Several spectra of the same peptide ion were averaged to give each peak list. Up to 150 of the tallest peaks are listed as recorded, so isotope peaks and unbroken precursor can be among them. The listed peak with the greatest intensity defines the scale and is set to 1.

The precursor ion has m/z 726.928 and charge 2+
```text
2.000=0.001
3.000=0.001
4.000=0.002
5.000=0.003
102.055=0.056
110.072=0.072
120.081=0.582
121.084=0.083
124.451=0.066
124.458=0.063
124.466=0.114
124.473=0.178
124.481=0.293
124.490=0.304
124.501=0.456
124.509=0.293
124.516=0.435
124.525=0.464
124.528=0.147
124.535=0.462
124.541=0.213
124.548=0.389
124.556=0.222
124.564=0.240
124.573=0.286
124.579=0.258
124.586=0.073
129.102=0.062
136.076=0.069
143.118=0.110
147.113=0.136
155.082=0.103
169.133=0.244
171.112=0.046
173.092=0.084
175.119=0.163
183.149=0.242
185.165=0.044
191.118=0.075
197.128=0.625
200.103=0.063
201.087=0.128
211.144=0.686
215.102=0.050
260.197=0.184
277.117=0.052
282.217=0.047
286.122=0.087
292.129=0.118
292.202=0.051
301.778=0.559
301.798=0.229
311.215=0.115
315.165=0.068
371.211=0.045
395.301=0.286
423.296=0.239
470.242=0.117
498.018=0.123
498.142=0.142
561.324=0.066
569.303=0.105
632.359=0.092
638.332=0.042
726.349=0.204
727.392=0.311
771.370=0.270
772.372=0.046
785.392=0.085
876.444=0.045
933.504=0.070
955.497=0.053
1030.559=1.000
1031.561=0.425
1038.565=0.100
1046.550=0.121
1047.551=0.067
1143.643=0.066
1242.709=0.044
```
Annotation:
147.113	y1 +K
260.197	y2 +I
561.324	y5 +SVD
632.359	y6 +A
933.504	y9 +GMI
1030.559	y10 +P
1143.643	y11 +I
1242.709	y12 +V
211.144	b2 +LP
423.296	b4 +VI
129.102	y1-H2O
292.202	b3-H2O
183.149	a2
282.217	a3
395.301	a4
286.122	internal-PGM
470.242	internal-PGMIA
1031.561	y10 isotope
Proposed sequence: LPVIPGMIASVDIK (confidence 99%)
PTMs: none
Theoretical neutral mass: 1451.8422 Da
Explained intensity: 27%
Bonds covered: 8 of 13
Stretches of unproven order: L1-P2, G6-I8, S10-D12

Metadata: Source organism: Escherichia coli. Fragmentation = HCD.